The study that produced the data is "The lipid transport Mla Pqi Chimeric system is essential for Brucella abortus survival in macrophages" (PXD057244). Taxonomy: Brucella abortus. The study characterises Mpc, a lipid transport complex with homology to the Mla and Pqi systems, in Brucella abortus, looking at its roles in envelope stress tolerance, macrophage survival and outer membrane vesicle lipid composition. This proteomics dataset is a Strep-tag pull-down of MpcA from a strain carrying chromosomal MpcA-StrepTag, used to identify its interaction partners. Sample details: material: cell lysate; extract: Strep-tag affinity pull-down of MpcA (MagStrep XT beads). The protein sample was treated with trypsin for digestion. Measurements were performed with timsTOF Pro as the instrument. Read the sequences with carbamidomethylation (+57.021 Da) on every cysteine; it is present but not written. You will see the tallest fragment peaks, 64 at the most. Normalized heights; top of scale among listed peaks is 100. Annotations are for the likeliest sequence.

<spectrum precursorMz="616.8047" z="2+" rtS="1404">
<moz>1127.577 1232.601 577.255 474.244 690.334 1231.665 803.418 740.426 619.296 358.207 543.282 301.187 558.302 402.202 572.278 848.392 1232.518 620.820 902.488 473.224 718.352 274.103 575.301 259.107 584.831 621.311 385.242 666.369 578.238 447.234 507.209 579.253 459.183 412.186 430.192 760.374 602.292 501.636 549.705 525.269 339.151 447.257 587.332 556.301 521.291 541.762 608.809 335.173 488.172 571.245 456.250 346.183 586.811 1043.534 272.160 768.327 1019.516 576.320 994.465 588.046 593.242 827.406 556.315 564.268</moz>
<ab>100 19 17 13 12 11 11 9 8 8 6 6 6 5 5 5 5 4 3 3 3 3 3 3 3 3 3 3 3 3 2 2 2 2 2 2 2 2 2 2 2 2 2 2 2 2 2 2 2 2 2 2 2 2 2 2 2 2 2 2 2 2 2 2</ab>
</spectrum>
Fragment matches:
  577.255 y6
  690.334 y7 +L
  803.418 y8 +I
  902.488 y9 +V
  274.103 b3 +TDG
  430.192 b5 +GV
  543.282 b6 +I
  412.186 b5-H2O
  525.269 b6-H2O
  1232.601 precursor
Leading candidate: TDGGVILGACGGR
Certainty: 90%
Alternative assignments: -
Elemental formula: C49H85N17O18S
Monoisotopic mass: 1231.5979 Da
Mass error: -2.5 ppm
Intensity explained: 22%
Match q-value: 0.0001
Protein match: Heme transporter BhuA (BruAb2_0235, Q579L1)
Protein positions: 114-126
Stretches of unproven order: T1-G3, G8-R13